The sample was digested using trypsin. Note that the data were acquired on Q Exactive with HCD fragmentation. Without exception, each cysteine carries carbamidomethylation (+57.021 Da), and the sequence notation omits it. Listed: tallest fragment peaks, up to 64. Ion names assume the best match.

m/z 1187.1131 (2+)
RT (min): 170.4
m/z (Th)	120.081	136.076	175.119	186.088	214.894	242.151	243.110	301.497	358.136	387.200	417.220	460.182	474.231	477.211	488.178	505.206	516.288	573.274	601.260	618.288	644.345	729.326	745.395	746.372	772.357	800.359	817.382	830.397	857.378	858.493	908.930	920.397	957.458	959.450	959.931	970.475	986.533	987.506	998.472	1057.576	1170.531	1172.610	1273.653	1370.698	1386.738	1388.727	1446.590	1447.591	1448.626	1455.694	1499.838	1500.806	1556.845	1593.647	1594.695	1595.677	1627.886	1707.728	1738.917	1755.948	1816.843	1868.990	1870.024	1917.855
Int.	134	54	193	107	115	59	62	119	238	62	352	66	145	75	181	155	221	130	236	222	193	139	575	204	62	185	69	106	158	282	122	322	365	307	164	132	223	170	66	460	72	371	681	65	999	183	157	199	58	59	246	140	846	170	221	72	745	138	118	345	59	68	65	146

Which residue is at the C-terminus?
That is arginine (R).

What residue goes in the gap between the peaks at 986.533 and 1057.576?
The peaks are 71.043 apart, matching alanine (A) with residue mass 71.037.

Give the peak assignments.
y1 = 175.119; y3 = 417.220; y4 = 516.288; y5 = 644.345; y6 = 745.395; y7 = 858.493; y8 = 986.533; y9 = 1057.576; y10 = 1172.610; y11 = 1273.653; y12 = 1386.738; y13 = 1499.838; y14 = 1556.845; y15 = 1627.886; y16 = 1755.948; y17 = 1868.990; b2 = 186.088; b3 = 243.110; b4 = 358.136; b5 = 505.206; b6 = 618.288; b8 = 817.382; b10 = 987.506; y16-NH3 = 1738.917; b5-NH3 = 488.178; b6-NH3 = 601.260; b7-NH3 = 729.326; b8-NH3 = 800.359; b9-NH3 = 857.378; b10-NH3 = 970.475; a5 = 477.211; internal LQ = 242.151; immonium F = 120.081

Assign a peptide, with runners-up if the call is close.
  NAGDFLQAGILTDAQITQVNQR | near certain

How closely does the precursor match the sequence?
m/z calculated: 1187.1115. Resulting error: +1.4 ppm.

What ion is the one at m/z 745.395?
The identity of the m/z 745.395 peak is y6: the last 6 residues (TQVNQR), charge 1+.

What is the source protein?
Acyl-coenzyme A oxidase (ACOX1, A0A8V1AKL4, Gallus gallus), residues 654 to 675 (not unique: other genes encoding it, 1).

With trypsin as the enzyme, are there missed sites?
Count: 0.